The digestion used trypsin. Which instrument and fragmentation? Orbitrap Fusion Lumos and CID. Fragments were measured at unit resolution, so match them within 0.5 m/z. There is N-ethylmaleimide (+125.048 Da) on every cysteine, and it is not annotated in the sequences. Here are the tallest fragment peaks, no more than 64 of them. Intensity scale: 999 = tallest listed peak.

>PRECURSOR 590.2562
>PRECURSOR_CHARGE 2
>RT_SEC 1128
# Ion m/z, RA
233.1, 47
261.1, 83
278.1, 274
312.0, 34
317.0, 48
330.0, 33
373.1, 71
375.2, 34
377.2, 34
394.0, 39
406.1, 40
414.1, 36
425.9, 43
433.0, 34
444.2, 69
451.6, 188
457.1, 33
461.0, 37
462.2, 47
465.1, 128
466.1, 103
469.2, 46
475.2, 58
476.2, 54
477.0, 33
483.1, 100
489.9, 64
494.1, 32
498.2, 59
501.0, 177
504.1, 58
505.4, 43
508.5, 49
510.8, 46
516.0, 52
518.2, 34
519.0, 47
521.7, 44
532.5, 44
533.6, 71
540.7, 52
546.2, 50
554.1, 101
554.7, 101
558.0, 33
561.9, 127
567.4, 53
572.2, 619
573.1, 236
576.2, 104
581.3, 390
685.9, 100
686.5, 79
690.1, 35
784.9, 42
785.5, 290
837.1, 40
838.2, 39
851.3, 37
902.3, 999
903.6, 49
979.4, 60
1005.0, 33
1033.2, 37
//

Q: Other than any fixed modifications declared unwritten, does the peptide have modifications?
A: No modification to report.

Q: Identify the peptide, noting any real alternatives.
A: YNPDWEEAR
Posterior probability: 0.99

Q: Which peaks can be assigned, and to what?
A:
y7	902.3
parent-H2O^2	581.3
b2	278.1
y7^2	451.6
b2-NH3	261.1
y4	504.1
y5	690.1

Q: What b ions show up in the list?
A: b2.

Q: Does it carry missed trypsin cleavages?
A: None.